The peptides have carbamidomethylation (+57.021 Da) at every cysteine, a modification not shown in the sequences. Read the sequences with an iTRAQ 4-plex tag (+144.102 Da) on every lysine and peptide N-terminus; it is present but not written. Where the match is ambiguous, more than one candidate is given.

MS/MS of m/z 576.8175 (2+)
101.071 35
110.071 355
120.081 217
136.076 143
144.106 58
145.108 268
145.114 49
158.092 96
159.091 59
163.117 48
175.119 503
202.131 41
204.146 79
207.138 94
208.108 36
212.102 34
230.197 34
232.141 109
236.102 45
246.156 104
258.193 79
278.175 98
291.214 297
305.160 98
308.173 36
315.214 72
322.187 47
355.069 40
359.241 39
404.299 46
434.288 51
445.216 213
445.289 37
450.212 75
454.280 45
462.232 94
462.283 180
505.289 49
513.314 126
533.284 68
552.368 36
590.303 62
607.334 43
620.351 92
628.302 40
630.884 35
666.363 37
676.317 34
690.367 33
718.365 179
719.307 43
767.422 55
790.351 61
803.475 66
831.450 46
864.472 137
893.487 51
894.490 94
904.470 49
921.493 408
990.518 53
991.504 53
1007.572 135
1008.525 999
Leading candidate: SGPFGQIFR - 0.50; SGPFGQLFR - 0.50
The sequence fits with Ile and with Leu.
Neutral mass: 1151.620 Da
Fragment matches for the first candidate:
imm(Q): 101.07
imm(F): 120.08
cleaved tag: 145.11
y1-NH3: 158.09
y1: 175.12
a1: 204.15
b1: 232.14
y2-NH3: 305.16
y2: 322.19
a4: 505.29
b4: 533.28
b5: 590.30
y5: 620.35
a6: 690.37
b6: 718.37
y6: 767.42
b7: 831.45
y7: 864.47
y8-NH3: 904.47
y8: 921.49

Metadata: The sample is from Mus musculus. Recorded for this sample: material: sperm; itraq mix: Cmtm4 knockout and wild type. Digestion: trypsin. Acquisition was done on Q Exactive.